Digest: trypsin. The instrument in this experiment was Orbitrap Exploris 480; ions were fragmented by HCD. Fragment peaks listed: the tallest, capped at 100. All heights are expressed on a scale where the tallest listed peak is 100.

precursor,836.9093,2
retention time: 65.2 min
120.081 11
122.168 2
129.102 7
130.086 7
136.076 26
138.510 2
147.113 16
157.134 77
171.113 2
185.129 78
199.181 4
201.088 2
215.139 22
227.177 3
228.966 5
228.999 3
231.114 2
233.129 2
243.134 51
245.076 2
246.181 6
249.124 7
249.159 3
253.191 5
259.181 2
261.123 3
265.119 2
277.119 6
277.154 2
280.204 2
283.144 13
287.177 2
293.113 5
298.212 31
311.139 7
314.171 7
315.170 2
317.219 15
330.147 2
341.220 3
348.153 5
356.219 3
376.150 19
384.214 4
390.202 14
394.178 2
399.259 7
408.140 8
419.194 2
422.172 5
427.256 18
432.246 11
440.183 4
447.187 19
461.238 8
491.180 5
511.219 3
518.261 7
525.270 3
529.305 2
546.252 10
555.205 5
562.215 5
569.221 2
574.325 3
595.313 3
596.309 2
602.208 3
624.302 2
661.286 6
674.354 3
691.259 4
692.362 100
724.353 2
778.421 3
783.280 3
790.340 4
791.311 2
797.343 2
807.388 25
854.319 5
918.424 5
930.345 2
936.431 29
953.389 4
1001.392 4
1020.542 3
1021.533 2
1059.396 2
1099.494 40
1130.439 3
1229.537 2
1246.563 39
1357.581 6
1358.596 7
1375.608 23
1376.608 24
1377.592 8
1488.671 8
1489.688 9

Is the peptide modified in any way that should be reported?
Modifications to report: none.

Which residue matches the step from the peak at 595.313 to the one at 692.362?
Measured gap 97.049 versus residue mass 97.053: a match to proline (P).

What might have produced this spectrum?
AIIEFYEDPYDAVK, probability 99%

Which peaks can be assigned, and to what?
y1+ at 147.113; y2+ at 246.181; y3+ at 317.219; y4+ at 432.246; y5+ at 595.313; y6+ at 692.362; y7+ at 807.388; y8+ at 936.431; y9+ at 1099.494; y10+ at 1246.563; y11+ at 1375.608; b2+ at 185.129; b3+ at 298.212; b4+ at 427.256; b5+ at 574.325; y1-H2O+ at 129.102; y1-NH3+ at 130.086; y6-H2O+ at 674.354; y8-H2O+ at 918.424; y10-NH3+ at 1229.537; b3-H2O+ at 280.204; a2+ at 157.134; a4+ at 399.259; int(AV) at 171.113; int(II-CO) at 199.181; int(IE-CO) at 215.139; int(II) at 227.177; int(PY-CO) at 233.129; int(IE) at 243.134; int(ED) at 245.076; int(EF-CO) at 249.124; int(PY) at 261.123; int(YE-CO) at 265.119; int(EF) at 277.119; int(FY-CO) at 283.144; int(YE) at 293.113; int(FY) at 311.139; int(IIE) at 356.219; int(DPY) at 376.150; int(IEF) at 390.202; int(YED) at 408.140; int(EFY-H2O) at 422.172; int(EFY) at 440.183; int(PYDA) at 447.187; int(DPYD) at 491.180; int(FYED) at 555.205; int(EFYE) at 569.221; immonium F at 120.081; immonium Y at 136.076; y11+ isotope at 1376.608

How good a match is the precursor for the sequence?
The computed m/z is 836.9089; the error is therefore +0.5 ppm.

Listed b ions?
b2, b3, b4 and b5.